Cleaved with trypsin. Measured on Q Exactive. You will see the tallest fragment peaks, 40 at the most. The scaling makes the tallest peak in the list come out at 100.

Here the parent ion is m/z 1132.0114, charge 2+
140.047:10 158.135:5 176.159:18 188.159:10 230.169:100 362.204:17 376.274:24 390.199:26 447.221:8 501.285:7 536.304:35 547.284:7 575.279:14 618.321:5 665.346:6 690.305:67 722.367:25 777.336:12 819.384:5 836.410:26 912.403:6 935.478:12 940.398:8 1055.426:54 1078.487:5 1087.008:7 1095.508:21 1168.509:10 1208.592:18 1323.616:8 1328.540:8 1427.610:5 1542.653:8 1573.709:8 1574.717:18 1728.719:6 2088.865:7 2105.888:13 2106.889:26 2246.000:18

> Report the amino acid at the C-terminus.
Lysine, symbol K.

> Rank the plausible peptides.
  (+229.16)-C(+57.02)GQDSYDIC(+57.02)VNGEC(+57.02)K(+229.16) | almost certain

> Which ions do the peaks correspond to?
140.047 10 ?
158.135 5 ?
176.159 18 ?
188.159 10 ?
230.169 100 cleaved tag
362.204 17 a1
376.274 24 y1
390.199 26 b1
447.221 8 b2
501.285 7 ?
536.304 35 y2
547.284 7 a3
575.279 14 b3
618.321 5 ?
665.346 6 y3
690.305 67 b4
722.367 25 y4
777.336 12 b5
819.384 5 y5-NH3
836.410 26 y5
912.403 6 a6
935.478 12 y6
940.398 8 b6
1055.426 54 b7
1078.487 5 y7-NH3
1087.008 7 ?
1095.508 21 y7
1168.509 10 b8
1208.592 18 y8
1323.616 8 y9
1328.540 8 b9
1427.610 5 b10
1542.653 8 ?
1573.709 8 y11
1574.717 18 ?
1728.719 6 ?
2088.865 7 ?
2105.888 13 ?
2106.889 26 ?
2246.000 18 ?

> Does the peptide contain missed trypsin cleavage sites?
No, none.

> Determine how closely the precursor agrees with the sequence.
We calculate m/z 1132.0133, so the error is -1.7 ppm.